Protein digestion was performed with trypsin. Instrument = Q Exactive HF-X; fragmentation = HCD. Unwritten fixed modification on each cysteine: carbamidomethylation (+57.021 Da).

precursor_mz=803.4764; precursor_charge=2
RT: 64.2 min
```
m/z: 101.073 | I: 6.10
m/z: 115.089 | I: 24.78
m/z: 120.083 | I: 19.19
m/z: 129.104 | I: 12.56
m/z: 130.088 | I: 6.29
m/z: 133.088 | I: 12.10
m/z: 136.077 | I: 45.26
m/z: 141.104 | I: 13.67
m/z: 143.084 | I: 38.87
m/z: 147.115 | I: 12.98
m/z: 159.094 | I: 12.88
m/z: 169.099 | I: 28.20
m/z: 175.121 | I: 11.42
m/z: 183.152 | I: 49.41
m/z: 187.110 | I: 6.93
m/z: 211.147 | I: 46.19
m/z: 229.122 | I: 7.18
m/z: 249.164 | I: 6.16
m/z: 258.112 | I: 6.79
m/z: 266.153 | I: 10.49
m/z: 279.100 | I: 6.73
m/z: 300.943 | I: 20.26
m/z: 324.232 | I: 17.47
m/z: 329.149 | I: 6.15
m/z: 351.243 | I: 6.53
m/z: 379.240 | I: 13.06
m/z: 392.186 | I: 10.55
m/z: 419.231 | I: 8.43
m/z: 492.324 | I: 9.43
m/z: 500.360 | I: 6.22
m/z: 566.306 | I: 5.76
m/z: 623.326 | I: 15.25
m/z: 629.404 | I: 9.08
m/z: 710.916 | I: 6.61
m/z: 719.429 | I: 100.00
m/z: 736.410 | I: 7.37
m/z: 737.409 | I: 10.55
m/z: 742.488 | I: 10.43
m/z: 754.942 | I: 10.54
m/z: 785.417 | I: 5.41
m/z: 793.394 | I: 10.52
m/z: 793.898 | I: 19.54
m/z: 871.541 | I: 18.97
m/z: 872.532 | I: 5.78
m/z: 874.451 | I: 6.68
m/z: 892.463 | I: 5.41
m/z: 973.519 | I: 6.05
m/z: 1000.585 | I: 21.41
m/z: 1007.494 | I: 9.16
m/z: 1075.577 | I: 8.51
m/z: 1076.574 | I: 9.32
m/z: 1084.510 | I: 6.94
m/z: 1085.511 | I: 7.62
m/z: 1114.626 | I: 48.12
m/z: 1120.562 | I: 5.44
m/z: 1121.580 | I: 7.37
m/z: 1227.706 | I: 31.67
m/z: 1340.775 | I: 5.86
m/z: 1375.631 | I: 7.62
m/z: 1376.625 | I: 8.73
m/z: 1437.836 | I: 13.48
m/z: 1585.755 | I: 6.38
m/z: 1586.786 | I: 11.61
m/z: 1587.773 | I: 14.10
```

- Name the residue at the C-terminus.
  Arginine, i.e. R.

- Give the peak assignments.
  a2 at 141.104, b2 at 169.099, y1 at 175.121, b3 at 266.153, int PLL at 324.232, a4 at 351.243, b4 at 379.240, b5 at 492.324, y4 at 500.360, y5 at 629.404, y12-NH3++ at 710.916, y12++ at 719.429, y6 at 742.488, y13++ at 754.942, y7 at 871.541, y8 at 1000.585, y9 at 1114.626, y10 at 1227.706, y11 at 1340.775, y12 at 1437.836

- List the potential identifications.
  PAPLLNEEIEVILR - 0.99

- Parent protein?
  Transcription termination/antitermination protein NusG (nusG, A0AAW9JSK5, Carnobacterium maltaromaticum), residues 103 to 116.

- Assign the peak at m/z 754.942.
  Ion: y13++. m/z: 754.942. Corresponds to the last 13 residues (APLLNEEIEVILR), charge 2+.

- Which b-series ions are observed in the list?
  b2, b3, b4 and b5.

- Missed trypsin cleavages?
  Missed cleavages: none.